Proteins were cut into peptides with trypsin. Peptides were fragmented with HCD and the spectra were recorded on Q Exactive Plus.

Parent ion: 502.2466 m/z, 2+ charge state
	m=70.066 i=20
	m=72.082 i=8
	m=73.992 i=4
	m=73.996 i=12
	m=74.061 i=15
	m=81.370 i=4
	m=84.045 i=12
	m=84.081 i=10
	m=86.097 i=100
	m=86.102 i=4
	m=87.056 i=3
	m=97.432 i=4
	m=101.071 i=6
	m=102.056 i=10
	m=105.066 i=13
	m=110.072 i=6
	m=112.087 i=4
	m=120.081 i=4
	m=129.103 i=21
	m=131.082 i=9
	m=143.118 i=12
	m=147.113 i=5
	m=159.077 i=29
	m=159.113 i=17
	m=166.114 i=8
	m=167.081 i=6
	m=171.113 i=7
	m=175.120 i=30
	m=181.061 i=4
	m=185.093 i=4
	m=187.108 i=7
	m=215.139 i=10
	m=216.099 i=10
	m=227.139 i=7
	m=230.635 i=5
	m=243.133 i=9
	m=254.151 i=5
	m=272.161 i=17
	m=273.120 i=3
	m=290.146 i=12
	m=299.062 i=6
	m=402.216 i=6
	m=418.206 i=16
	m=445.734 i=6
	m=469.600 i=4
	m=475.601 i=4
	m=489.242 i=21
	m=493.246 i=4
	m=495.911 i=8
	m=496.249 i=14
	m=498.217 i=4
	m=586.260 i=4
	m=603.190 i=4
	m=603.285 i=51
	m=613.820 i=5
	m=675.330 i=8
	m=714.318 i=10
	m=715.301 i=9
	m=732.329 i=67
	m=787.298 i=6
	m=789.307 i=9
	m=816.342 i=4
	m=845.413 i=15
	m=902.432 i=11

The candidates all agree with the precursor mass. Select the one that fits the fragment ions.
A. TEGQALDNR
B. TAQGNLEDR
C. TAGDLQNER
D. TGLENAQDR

(D)

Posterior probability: 99%
Peak assignments: a1 at 74.06 | Imm-E-H2O at 84.05 | Imm-L/I at 86.10 | Imm-N at 87.06 | Imm-Q at 101.07 | Imm-E at 102.06 | Imm-R-NH3 at 112.09 | a2 at 131.08 | int GL-CO at 143.12 | b2 at 159.08 | int GL at 171.11 | y1 at 175.12 | int LE-CO at 215.14 | int LE at 243.13 | b3-H2O at 254.15 | b3 at 272.16 | y2-NH3 at 273.12 | y2 at 290.15 | y3 at 418.21 | y4 at 489.24 | b5-NH3 at 498.22 | y5-NH3 at 586.26 | y5 at 603.29 | y6-H2O at 714.32 | y6-NH3 at 715.30 | y6 at 732.33 | y7 at 845.41 | y8 at 902.43